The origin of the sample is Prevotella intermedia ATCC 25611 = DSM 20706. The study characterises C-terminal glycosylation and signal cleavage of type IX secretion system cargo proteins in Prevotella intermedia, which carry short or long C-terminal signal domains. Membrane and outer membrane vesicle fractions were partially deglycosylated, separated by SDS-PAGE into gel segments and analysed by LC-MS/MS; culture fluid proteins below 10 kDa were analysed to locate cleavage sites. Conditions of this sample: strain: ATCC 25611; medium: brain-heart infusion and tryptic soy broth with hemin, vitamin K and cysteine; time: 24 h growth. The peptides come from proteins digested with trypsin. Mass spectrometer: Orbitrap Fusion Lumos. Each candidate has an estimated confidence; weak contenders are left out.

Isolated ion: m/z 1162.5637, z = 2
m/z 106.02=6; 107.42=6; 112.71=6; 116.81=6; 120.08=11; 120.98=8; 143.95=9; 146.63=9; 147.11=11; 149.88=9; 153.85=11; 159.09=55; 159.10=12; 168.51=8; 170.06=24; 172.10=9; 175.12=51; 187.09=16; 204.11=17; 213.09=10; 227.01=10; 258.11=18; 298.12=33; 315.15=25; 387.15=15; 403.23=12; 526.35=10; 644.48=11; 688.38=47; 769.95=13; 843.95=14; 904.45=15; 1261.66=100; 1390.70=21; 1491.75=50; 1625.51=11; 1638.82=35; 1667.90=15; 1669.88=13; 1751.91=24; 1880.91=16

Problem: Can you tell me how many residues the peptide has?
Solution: 18 residues in total.

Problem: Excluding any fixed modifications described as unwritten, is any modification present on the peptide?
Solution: No modifications to list.

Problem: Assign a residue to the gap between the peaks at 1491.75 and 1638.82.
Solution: The distance between the peaks is 147.07, which fits the residue mass of phenylalanine (F), 147.07.

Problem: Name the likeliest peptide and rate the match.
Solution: WQEELFTEPFITDWVIDR [almost certain, 99%]

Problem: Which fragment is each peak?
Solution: 120.08: F immonium, 159.09: W immonium, 175.12: y(1), 258.11: int(QE), 298.12: b(2)-NH3, 315.15: b(2), 387.15: int(QEE), 403.23: y(3), 688.38: y(5), 904.45: y(7), 1261.66: y(10), 1390.70: y(11), 1491.75: y(12), 1638.82: y(13), 1751.91: y(14)